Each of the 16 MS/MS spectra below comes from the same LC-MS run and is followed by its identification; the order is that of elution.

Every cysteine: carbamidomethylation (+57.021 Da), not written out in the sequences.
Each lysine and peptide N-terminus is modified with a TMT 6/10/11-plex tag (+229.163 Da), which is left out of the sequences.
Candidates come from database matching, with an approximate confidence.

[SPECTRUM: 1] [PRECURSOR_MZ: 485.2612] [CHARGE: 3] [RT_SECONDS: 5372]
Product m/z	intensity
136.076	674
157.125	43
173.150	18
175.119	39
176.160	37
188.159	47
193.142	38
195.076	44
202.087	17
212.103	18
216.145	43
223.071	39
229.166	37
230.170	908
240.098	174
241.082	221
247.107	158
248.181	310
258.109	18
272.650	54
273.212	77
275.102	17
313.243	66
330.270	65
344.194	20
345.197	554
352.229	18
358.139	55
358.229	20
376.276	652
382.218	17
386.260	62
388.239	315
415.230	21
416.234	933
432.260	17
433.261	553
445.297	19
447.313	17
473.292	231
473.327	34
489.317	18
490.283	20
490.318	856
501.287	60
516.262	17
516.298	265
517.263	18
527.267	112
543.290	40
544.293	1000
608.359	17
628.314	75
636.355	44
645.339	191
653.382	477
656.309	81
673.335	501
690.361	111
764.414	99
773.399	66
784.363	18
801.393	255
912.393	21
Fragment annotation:
mz,ion
376.276,y1
490.318,y2
653.382,y3
345.197,b1
416.234,b2
544.293,b3
673.335,b4
801.393,b5
473.292,y2-NH3
636.355,y3-NH3
764.414,y4-NH3
527.267,b3-NH3
656.309,b4-NH3
784.363,b5-NH3
388.239,a2
516.298,a3
645.339,a4
773.399,a5
240.098,internal QE-H2O
258.109,internal QE
136.076,immonium Y
230.170,cleaved tag
Potential peptides:
- DAQEQYNK - 0.99
Explained intensity: 76%; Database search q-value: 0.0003; Observed mass: 1452.762 Da

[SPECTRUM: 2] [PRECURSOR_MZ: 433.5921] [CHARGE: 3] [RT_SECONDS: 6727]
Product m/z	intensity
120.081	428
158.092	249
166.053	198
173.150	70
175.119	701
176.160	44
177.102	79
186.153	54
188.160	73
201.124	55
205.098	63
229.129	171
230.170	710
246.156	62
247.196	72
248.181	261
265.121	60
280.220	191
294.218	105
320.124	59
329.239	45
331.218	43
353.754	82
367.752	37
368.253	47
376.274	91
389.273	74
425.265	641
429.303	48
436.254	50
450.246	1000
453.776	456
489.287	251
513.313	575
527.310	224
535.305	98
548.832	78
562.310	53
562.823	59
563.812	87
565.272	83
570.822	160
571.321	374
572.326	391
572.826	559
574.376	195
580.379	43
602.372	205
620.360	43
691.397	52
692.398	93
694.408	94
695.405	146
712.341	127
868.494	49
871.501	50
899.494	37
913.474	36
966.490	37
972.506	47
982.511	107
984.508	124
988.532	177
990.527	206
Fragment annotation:
mz,ion
175.119,y1
246.156,y2
450.246,y4
565.272,y5
712.341,y6
294.218,b1^2
367.752,b2^2
425.265,b3^2
453.776,b4^2
527.310,b5^2
562.823,b6^2
158.092,y1-NH3
229.129,y2-NH3
320.124,internal FDG
120.081,immonium F
230.170,cleaved tag
Potential peptides:
- KFDGFAR - 0.99
Explained intensity: 46%; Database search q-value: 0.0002; Observed mass: 1297.754 Da

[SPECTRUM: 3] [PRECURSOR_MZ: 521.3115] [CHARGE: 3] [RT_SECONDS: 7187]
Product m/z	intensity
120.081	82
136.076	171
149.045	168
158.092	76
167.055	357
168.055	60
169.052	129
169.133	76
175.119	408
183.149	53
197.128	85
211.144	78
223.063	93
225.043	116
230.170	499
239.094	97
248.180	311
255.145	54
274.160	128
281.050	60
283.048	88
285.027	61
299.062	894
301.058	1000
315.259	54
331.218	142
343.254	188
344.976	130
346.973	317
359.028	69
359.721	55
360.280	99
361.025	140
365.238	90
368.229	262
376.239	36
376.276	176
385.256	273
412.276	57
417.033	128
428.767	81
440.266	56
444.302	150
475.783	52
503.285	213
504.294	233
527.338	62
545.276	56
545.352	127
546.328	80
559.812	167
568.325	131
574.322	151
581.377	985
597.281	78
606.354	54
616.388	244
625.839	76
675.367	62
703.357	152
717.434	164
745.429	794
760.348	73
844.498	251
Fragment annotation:
mz,ion
175.119,y1
385.256,y3
581.377,y5
359.721,y6^2
331.218,b1
444.302,b2
545.352,b3
616.388,b4
745.429,b5
844.498,b6
158.092,y1-NH3
368.229,y3-NH3
527.338,b3-H2O
717.434,a5
230.170,cleaved tag
Potential peptides:
- TITAEVHPVPLR - 0.99
Explained intensity: 38%; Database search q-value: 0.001; Observed mass: 1560.913 Da

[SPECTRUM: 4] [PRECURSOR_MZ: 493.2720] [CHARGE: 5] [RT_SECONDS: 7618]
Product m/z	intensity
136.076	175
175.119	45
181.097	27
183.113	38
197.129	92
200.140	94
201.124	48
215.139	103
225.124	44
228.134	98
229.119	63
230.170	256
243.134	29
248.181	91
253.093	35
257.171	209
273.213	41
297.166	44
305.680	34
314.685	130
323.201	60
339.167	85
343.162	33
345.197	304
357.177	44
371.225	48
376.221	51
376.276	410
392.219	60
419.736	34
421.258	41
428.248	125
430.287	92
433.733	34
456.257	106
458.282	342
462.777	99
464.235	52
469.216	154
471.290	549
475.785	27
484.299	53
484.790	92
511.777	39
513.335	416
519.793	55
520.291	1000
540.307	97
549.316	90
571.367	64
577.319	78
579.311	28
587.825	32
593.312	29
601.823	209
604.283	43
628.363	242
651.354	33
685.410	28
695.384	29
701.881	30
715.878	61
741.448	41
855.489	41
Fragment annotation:
mz,ion
376.276,y1
513.335,y2
257.171,y2^2
628.363,y3
314.685,y3^2
741.448,y4
371.225,y4^2
855.489,y5
428.248,y5^2
484.790,y6^2
549.316,y7^2
593.312,y12^3
345.197,b1
458.282,b2
571.367,b3
685.410,b4
421.258,b5^2
305.680,y3-H2O^2
419.736,y5-NH3^2
475.785,y6-H2O^2
540.307,y7-H2O^2
430.287,a2
200.140,internal IN-CO
201.124,internal VE-CO
215.139,internal EI-CO
225.124,internal EI-H2O
228.134,internal IN
229.119,internal VE
243.134,internal EI
253.093,internal DH
339.167,internal EIN-H2O
343.162,internal NID
357.177,internal EIN
136.076,immonium Y
230.170,cleaved tag
Potential peptides:
- DLINRM(ox)DYVEINIDHK - 0.90
Explained intensity: 56%; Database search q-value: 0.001; Observed mass: 2461.324 Da

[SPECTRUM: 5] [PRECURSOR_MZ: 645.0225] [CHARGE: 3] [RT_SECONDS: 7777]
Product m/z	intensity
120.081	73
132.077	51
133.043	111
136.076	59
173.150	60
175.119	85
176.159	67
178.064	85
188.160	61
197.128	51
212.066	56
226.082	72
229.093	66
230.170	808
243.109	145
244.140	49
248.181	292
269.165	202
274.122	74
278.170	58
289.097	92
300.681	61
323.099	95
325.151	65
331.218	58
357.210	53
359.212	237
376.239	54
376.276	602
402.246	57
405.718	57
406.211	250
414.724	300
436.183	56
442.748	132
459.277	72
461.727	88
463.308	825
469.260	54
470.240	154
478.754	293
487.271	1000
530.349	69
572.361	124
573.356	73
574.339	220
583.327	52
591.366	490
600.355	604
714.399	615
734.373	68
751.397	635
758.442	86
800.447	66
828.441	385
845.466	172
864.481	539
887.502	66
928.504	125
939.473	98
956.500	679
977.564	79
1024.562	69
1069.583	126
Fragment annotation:
mz,ion
376.276,y1
463.308,y2
591.366,y3
751.397,y4
864.481,y5
977.564,y6
359.212,b1
487.271,b2
600.355,b3
714.399,b4
828.441,b5
956.500,b6
1069.583,b7
573.356,y3-H2O
574.339,y3-NH3
734.373,y4-NH3
469.260,b2-H2O
470.240,b2-NH3
583.327,b3-NH3
939.473,b6-NH3
331.218,a1
459.277,a2
572.361,a3
800.447,a5
928.504,a6
229.093,internal NN
243.109,internal NQ
274.122,internal LC
289.097,internal CQ
133.043,immonium C(cam)
230.170,cleaved tag
Potential peptides:
- EQLNNQILCQSK - 0.99
Explained intensity: 74%; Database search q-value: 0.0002; Observed mass: 1932.046 Da

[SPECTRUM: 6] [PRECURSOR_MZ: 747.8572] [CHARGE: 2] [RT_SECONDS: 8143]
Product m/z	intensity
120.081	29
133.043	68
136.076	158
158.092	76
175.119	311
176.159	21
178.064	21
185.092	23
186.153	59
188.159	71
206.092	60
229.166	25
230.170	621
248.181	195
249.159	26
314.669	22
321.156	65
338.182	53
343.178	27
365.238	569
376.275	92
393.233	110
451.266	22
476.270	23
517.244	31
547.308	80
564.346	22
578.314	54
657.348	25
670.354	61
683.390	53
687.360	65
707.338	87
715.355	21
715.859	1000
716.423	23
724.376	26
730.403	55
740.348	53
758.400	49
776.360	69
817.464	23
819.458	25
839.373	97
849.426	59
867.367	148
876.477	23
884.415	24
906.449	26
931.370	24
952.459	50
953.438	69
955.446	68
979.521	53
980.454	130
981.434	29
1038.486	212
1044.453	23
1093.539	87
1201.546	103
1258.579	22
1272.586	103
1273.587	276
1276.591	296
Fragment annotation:
mz,ion
175.119,y1
338.182,y2
451.266,y3
564.346,y4
724.376,y5
884.415,y6
955.446,y7
393.233,b1
931.370,b5
1044.453,b6
158.092,y1-NH3
321.156,y2-NH3
1038.486,y8-CH4SO
476.270,b2-CH4SO
547.308,b3-CH4SO
707.338,b4-CH4SO
867.367,b5-CH4SO
980.454,b6-CH4SO
1093.539,b7-CH4SO
365.238,a1
715.859,precursor-CH4SO^2
133.043,immonium C(cam)
136.076,immonium Y
230.170,cleaved tag
Potential peptides:
- YM(ox)ACCLLYR - 0.99
Explained intensity: 62%; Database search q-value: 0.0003; Observed mass: 1493.700 Da

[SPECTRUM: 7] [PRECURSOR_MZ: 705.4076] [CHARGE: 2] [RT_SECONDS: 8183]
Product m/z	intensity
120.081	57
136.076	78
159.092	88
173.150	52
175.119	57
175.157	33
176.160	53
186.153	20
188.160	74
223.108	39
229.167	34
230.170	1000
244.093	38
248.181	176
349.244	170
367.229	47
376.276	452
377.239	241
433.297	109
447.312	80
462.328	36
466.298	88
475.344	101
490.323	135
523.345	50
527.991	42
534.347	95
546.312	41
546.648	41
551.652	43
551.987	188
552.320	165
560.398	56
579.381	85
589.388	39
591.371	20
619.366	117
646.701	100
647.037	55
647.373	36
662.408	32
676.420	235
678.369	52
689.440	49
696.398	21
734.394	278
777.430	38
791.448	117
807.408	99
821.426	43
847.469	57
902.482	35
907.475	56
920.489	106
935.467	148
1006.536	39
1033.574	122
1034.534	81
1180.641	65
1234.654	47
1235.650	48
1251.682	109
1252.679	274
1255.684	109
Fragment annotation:
mz,ion
376.276,y1
475.344,y2
589.388,y3
676.420,y4
791.448,y5
920.489,y6
1033.574,y7
377.239,b1
490.323,b2
619.366,b3
734.394,b4
821.426,b5
935.467,b6
1034.534,b7
902.482,y6-H2O
349.244,a1
462.328,a2
591.371,a3
907.475,a6
1006.536,a7
696.398,precursor-H2O^2
120.081,immonium F
230.170,cleaved tag
Potential peptides:
- FLEDSNVK - 0.99
Explained intensity: 55%; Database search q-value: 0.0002; Observed mass: 1408.801 Da

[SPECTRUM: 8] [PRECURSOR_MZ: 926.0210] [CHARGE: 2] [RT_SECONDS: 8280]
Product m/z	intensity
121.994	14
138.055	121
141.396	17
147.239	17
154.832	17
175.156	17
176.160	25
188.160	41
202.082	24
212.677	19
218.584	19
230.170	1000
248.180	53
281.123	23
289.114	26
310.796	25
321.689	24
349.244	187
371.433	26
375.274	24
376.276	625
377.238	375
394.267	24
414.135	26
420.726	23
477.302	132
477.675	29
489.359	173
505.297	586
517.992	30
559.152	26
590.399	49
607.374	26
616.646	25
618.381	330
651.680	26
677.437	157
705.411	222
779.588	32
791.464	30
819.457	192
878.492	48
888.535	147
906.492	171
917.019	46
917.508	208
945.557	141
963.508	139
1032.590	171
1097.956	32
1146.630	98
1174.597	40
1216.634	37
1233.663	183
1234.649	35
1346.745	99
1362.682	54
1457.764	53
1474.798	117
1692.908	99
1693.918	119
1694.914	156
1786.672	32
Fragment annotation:
mz,ion
376.276,y1
489.359,y2
677.437,y4
888.535,y6
945.557,y7
1032.590,y8
1146.630,y9
1233.663,y10
1346.745,y11
1474.798,y12
377.238,b1
505.297,b2
618.381,b3
705.411,b4
819.457,b5
906.492,b6
963.508,b7
1174.597,b9
1362.682,b11
1216.634,y10-NH3
1457.764,b12-H2O
349.244,a1
477.302,a2
791.464,a5
878.492,a6
917.019,precursor-H2O^2
917.508,precursor-NH3^2
202.082,internal SN
289.114,internal SNS
230.170,cleaved tag
Potential peptides:
- FQLSNSGPNSTIK - 0.99
Explained intensity: 82%; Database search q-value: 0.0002; Observed mass: 1850.027 Da

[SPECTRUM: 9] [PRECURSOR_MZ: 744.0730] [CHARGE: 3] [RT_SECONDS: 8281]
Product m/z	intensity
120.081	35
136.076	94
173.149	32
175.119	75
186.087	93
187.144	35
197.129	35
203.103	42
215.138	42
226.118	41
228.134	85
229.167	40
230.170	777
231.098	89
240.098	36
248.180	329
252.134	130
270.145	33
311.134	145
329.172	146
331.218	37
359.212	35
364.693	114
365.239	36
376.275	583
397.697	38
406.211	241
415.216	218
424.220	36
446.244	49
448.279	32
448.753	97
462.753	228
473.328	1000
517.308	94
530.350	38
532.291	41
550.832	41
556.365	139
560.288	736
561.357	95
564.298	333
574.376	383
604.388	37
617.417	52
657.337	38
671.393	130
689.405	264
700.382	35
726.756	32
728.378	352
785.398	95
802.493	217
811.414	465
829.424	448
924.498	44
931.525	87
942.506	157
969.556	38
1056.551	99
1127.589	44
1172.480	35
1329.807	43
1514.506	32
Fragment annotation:
mz,ion
376.275,y1
473.328,y2
574.376,y3
689.405,y4
802.493,y5
931.525,y6
359.212,b1
446.244,b2
560.288,b3
657.337,b4
728.378,b5
829.424,b6
942.506,b7
1056.551,b8
1127.589,b9
556.365,y3-H2O
671.393,y4-H2O
811.414,b6-H2O
924.498,b7-H2O
331.218,a1
532.291,a3
700.382,a5
186.087,internal NA
187.144,internal TI-CO
197.129,internal TI-H2O
203.103,internal TE-CO
215.138,internal TI
228.134,internal IN
231.098,internal TE
252.134,internal PAT-H2O
270.145,internal PAT
415.216,internal ATEL
230.170,cleaved tag
Potential peptides:
- ESNPATINAATELDTPK - 0.99
Explained intensity: 72%; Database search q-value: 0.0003; Observed mass: 2229.197 Da

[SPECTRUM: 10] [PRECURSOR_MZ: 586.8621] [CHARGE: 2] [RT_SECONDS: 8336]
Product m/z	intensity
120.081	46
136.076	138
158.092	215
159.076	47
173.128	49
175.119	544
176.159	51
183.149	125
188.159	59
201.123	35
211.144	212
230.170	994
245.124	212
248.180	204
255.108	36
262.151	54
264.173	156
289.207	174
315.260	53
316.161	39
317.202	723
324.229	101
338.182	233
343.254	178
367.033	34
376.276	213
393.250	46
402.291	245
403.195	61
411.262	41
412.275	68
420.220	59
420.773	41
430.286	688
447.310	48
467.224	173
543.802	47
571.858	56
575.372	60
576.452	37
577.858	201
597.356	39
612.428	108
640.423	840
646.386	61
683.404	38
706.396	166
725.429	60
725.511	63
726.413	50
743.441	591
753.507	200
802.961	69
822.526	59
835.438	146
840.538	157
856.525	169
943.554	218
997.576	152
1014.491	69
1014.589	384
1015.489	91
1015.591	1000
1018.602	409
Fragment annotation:
mz,ion
175.119,y1
262.151,y2
420.220,y4
646.386,y6
743.441,y7
856.525,y8
317.202,b1
430.286,b2
640.423,b4
753.507,b5
840.538,b6
158.092,y1-NH3
245.124,y2-NH3
316.161,y3-NH3
403.195,y4-NH3
725.429,y7-H2O
726.413,y7-NH3
412.275,b2-H2O
822.526,b6-H2O
289.207,a1
402.291,a2
612.428,a4
725.511,a5
577.858,precursor-H2O^2
159.076,internal SA
173.128,internal IS-CO
183.149,internal LP-CO
201.123,internal IS
211.144,internal LP
324.229,internal LPL
411.262,internal PLIS
230.170,cleaved tag
Potential peptides:
- SLPLISASR - 0.99
Explained intensity: 61%; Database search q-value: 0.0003; Observed mass: 1171.710 Da

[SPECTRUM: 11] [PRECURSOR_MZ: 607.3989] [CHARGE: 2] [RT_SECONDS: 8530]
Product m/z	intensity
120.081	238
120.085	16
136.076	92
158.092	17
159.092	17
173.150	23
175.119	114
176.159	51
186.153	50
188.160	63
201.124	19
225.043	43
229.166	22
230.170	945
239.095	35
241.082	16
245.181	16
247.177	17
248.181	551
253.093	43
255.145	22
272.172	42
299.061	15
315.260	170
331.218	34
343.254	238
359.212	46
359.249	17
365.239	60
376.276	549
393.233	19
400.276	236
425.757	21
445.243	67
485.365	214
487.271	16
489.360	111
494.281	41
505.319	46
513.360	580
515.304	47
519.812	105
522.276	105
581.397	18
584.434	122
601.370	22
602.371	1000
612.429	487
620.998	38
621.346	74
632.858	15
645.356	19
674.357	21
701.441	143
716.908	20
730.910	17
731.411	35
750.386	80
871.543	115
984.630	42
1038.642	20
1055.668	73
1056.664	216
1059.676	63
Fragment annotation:
mz,ion
376.276,y1
505.319,y2
602.371,y3
701.441,y4
871.543,y6
343.254,b1
400.276,b2
513.360,b3
612.429,b4
359.249,y1-NH3
315.260,a1
485.365,a3
584.434,a4
230.170,cleaved tag
Potential peptides:
- LGLVPEK - 0.98
Explained intensity: 62%; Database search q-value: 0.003; Observed mass: 1212.783 Da

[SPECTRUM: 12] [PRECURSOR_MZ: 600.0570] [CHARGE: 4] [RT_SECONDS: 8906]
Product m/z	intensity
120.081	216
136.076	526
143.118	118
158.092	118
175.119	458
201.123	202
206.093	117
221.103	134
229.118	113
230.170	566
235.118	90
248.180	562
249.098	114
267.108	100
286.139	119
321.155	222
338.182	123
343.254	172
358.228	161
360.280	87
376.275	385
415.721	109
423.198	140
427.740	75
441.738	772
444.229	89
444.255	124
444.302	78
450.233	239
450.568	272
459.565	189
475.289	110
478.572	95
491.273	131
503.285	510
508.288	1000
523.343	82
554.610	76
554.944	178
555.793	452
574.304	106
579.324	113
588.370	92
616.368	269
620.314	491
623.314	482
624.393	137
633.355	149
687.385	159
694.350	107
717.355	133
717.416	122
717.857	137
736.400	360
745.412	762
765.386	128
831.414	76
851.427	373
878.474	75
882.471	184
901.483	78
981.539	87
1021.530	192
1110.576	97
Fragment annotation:
mz,ion
175.119,y1
338.182,y2
508.288,y4
623.314,y5
736.400,y6
851.427,y7
1021.530,y9
343.254,b1
503.285,b2
616.368,b3
745.412,b4
882.471,b5
441.738,b5^2
981.539,b6
491.273,b6^2
1110.576,b7
555.793,b7^2
620.314,b8^2
459.565,b9^3
717.355,b10^2
478.572,b10^3
831.414,b12^2
554.610,b12^3
158.092,y1-NH3
321.155,y2-NH3
475.289,a2
588.370,a3
717.416,a4
201.123,internal VE-CO
229.118,internal VE
249.098,internal EH-H2O
267.108,internal EH
286.139,internal GLD
423.198,internal HGLD
136.076,immonium Y
230.170,cleaved tag
717.857,b10^2 M+1
Potential peptides:
- LCIEHVEEHGLDIDGIYR - 0.99
Explained intensity: 71%; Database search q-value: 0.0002; Observed mass: 2396.199 Da

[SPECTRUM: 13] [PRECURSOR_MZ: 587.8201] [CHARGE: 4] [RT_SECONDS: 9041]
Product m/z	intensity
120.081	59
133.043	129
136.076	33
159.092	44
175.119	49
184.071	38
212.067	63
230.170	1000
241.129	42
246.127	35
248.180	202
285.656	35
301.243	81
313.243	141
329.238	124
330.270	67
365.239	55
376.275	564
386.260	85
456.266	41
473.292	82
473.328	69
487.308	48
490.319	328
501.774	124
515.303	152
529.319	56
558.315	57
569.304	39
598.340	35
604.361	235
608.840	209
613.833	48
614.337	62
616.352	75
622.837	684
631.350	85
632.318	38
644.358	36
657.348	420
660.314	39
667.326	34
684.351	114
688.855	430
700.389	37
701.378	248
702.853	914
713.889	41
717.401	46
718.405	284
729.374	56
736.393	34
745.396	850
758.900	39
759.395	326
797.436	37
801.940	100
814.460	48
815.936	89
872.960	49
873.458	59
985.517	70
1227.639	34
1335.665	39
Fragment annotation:
mz,ion
376.275,y1
490.319,y2
604.361,y3
718.405,y4
329.238,b1
386.260,b2
515.303,b3
616.352,b4
745.396,b5
501.774,b7^2
558.315,b8^2
622.837,b9^2
702.853,b10^2
759.395,b11^2
815.936,b12^2
872.960,b13^2
473.292,y2-NH3
700.389,y4-H2O
701.378,y4-NH3
814.460,y5-NH3
598.340,b4-H2O
985.517,b7-NH3
1227.639,b9-NH3
613.833,b9-H2O^2
301.243,a1
487.308,a3
717.401,a5
133.043,immonium C(cam)
230.170,cleaved tag
614.337,b9-H2O^2 M+1
873.458,b13^2 M+1
Potential peptides:
- VGETETRLECLLNNNK - 0.99
Explained intensity: 71%; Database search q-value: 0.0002; Observed mass: 2347.251 Da

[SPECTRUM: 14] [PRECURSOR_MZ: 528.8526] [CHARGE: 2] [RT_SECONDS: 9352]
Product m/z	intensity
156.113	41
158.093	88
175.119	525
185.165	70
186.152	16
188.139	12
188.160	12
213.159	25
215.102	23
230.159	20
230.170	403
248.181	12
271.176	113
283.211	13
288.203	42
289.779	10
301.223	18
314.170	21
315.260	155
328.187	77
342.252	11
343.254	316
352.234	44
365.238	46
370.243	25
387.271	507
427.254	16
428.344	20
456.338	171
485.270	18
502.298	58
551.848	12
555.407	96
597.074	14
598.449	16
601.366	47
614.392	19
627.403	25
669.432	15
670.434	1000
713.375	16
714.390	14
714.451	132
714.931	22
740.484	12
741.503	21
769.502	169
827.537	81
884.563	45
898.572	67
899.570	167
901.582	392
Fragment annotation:
mz,ion
175.119,y1
288.203,y2
387.271,y3
502.298,y4
601.366,y5
714.451,y6
343.254,b1
456.338,b2
555.407,b3
670.434,b4
769.502,b5
158.093,y1-NH3
271.176,y2-NH3
370.243,y3-NH3
485.270,y4-NH3
315.260,a1
428.344,a2
741.503,a5
185.165,internal IV-CO
213.159,internal IV
215.102,internal VD
314.170,internal VDV
328.187,internal IVD
427.254,internal IVDV
230.170,cleaved tag
Potential peptides:
- LIVDVIR - 0.99
Explained intensity: 78%; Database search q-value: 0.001; Observed mass: 1055.691 Da

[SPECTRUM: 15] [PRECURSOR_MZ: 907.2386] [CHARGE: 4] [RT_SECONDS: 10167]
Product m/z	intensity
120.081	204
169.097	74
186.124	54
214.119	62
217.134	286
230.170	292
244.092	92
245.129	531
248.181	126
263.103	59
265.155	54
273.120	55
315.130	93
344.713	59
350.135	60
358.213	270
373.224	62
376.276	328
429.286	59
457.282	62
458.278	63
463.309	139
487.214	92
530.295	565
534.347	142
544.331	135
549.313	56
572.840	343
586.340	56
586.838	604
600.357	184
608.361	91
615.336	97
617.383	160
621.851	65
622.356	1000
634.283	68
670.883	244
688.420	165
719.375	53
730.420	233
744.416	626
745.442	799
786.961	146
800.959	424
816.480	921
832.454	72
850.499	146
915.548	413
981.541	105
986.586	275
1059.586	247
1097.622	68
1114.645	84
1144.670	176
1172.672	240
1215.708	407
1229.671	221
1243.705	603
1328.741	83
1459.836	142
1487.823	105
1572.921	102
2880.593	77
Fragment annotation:
mz,ion
376.276,y1
463.309,y2
534.347,y3
832.454,b5
1059.586,b8
530.295,b8^2
1172.672,b9
586.838,b9^2
1243.705,b10
622.356,b10^2
670.883,b11^2
1487.823,b12
744.416,b12^2
800.959,b13^2
850.499,b14^2
981.541,b16^2
617.383,y4-CH4SO
688.420,y5-CH4SO
745.442,y6-CH4SO
816.480,y7-CH4SO
915.548,y8-CH4SO
986.586,y9-CH4SO
1114.645,y10-CH4SO
1229.671,y11-CH4SO
1328.741,y12-CH4SO
1144.670,a9
1215.708,a10
1459.836,a12
169.097,internal AP
186.124,internal NV-CO
214.119,internal NV
217.134,internal PF-CO
244.092,internal DQ
245.129,internal PF
263.103,internal FD
273.120,internal SAN
315.130,internal DQA
350.135,internal FDS
358.213,internal PFI
457.282,internal PFIV
719.375,internal PFIVFD
120.081,immonium F
230.170,cleaved tag
Potential peptides:
- RVSMELGGLAPFIVFDSANVDQAVAGAM(ox)ASK - 0.90
Explained intensity: 84%; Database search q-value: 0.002; Observed mass: 3624.925 Da

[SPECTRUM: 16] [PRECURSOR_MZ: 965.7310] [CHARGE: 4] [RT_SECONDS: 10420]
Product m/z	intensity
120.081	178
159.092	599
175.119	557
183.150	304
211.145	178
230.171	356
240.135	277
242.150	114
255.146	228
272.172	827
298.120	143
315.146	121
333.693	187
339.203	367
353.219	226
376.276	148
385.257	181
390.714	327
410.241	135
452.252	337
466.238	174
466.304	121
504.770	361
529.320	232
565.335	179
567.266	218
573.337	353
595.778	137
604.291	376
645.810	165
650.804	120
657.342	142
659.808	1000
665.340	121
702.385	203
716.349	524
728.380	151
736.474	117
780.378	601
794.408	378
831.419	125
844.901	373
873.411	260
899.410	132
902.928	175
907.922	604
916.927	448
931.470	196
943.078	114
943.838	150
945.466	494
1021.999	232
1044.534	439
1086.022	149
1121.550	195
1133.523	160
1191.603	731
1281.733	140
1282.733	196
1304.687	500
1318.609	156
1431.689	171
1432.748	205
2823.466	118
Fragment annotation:
mz,ion
175.119,y1
272.172,y2
385.257,y3
573.337,y5
702.385,y6
831.419,y7
945.466,y8
1044.534,y9
1191.603,y10
1304.687,y11
1432.748,y12
794.408,b5
931.470,b6
466.238,b6^2
1133.523,b8
567.266,b8^2
595.778,b9^2
1318.609,b10
659.808,b10^2
1431.689,b11
716.349,b11^2
780.378,b12^2
844.901,b13^2
873.411,b14^2
916.927,b15^2
1021.999,b17^2
1086.022,b18^2
1121.550,b19^2
255.146,y2-NH3
650.804,b10-H2O^2
907.922,b15-H2O^2
183.150,internal PI-CO
211.145,internal PI
242.150,internal QL
315.146,internal WQ
339.203,internal PIQ
410.241,internal PIQA
120.081,immonium F
159.092,immonium W
230.171,cleaved tag
Potential peptides:
- YLCGAHSDGQLQEGSPIQAWQLFVNEESTIPR - 0.99
Explained intensity: 74%; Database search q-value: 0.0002; Observed mass: 3858.895 Da

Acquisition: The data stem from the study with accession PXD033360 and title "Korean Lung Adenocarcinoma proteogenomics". This one is from Homo sapiens. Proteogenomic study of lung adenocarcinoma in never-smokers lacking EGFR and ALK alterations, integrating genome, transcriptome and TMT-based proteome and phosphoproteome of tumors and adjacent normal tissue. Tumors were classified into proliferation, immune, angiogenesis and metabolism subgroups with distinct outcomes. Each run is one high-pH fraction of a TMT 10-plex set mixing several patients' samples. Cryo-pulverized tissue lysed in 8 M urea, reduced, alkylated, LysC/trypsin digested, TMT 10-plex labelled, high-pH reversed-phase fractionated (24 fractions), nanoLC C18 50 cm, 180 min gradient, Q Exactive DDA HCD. Conditions of this sample: material: lung tissue; clinical group: never-smoker lung adenocarcinoma without EGFR or ALK alteration; extract: tryptic peptides, high-pH reversed-phase fraction, global proteome; fraction: 19. Protein digestion was performed with trypsin. How were the spectra acquired? On Q Exactive, using HCD.